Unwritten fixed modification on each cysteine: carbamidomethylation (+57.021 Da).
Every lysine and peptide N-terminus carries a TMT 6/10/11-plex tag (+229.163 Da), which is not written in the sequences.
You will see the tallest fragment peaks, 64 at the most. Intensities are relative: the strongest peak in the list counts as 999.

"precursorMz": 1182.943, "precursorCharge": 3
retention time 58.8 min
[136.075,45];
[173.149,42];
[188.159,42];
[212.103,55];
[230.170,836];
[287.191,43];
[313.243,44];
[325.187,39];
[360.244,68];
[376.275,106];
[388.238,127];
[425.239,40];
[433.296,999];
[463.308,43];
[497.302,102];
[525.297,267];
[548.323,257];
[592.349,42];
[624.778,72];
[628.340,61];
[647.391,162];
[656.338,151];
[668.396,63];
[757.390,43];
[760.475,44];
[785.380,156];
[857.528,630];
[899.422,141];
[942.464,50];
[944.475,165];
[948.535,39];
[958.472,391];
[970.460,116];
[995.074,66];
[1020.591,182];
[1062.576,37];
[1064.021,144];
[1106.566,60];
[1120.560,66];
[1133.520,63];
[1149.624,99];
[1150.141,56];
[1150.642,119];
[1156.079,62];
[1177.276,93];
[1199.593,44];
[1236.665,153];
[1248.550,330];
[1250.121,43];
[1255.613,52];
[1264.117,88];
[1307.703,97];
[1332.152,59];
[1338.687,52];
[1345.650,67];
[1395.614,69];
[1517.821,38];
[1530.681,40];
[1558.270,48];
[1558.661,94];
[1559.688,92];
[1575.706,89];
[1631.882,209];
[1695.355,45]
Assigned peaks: 433.296 (y2), 230.170 (intact tag), 857.528 (y6), 958.472 (b12++), 1248.550 (b9), 525.297 (b3), 548.323 (y3), 1631.882 (y13), 1020.591 (y7), 647.391 (y4), 785.380 (b5), 1236.665 (y9), 656.338 (b4), 1064.021 (b14++), 899.422 (b6), 388.238 (b2), 1150.642 (y16++ M+1), 970.460 (b7), 376.275 (y1), 497.302 (a3), 1149.624 (y8), 1307.703 (y10), 1177.276 (prec-NH3+++), 1264.117 (b18++), 624.778 (b9++), 1395.614 (b10), 360.244 (a2), 1345.650 (b19++), 1120.560 (b15++), 995.074 (y14++), 668.396 (int. FYK), 1133.520 (b8), 1156.079 (b16++), 628.340 (a4), 1150.141 (y16++), 212.103 (int. PN), 1255.613 (b18-NH3++), 942.464 (a7), 136.075 (Imm-Y), 1199.593 (b17++), 760.475 (y5), 757.390 (a5), 287.191 (b1), 425.239 (int. PLVD), 325.187 (int. PNL)
Proposed peptides: {"GTHMENAYDFYKPNLASEYPLVDGK": "very strong"}
Calculated monoisotopic mass: 3545.8109 Da; Bond coverage: 23 of 24; Protein: Hydroxymethylglutaryl-CoA synthase, mitochondrial (Hmgcs2, P54869); Location: 232-256; Organism: Mus musculus; Measured neutral mass: 3545.807 Da; Residues the ladder does not order: P13-N14

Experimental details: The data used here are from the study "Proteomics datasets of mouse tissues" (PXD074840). The sample derives from Mus musculus. Tissue lysis in RIPA, acetone precipitation, trypsin digestion, TMT11plex labelling, ZIC-HILIC glycopeptide enrichment; Vanquish Neo nanoLC, Orbitrap Exploris 240, DDA stepped HCD. Sample details: strain: C57BL/6N; sex: male and female mixed in TMT set. The proteins had been digested by trypsin. Note that the data were acquired on Orbitrap Exploris 240 with HCD fragmentation.